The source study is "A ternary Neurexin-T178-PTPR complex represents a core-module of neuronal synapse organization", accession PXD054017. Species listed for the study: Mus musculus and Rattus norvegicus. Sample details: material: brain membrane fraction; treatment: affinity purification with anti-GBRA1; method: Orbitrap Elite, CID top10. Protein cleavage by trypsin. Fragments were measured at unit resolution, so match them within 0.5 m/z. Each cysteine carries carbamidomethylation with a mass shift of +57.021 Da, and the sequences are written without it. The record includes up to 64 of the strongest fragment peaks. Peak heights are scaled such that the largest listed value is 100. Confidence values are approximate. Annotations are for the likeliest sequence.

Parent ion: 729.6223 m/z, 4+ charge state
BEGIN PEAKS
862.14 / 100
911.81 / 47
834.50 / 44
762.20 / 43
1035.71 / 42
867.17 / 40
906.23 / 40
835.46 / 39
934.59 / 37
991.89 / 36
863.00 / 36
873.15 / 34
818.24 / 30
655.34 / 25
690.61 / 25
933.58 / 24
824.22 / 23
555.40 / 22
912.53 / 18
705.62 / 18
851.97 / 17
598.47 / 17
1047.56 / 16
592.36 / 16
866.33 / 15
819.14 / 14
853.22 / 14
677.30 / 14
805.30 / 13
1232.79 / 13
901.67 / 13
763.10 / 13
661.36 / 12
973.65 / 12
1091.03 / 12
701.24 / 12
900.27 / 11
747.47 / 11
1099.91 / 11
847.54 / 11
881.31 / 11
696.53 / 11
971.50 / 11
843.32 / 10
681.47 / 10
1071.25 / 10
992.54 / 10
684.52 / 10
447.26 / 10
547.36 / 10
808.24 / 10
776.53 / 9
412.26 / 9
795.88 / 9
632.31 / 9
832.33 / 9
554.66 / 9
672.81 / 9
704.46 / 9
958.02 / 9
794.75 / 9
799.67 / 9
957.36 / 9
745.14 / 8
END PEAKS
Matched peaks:
| m/z | ion |
|---|---|
| 592.36 | y5 |
| 808.24 | y7 +SE |
| 971.50 | y8 +Y |
| 598.47 | y10++ +SH |
| 762.20 | y13++ +LTL |
| 862.14 | y15++ +SL |
| 911.81 | y16++ +V |
| 991.89 | y17++ +C |
| 690.61 | y18+++ +S |
| 873.15 | y25+++ |
| 906.23 | y26+++ +V |
| 447.26 | b4 |
| 776.53 | b9 |
| 847.54 | b10 +A |
| 934.59 | b11 +S |
Best hit: VTVFGSGAGASCVSLLTLSHYSEGLFQK
Reliability: very high
Competing matches: none close
Molecular formula: C130H203N33O41S | Monoisotopic mass: 2914.4535 Da | Precursor mass error: +2.3 ppm | Share of listed intensity explained: 37% | Order not fixed by the main ion series: V1-T2, G5-G9, S14-L15, L16-L18, S19-H20, S22-E23, G24-K28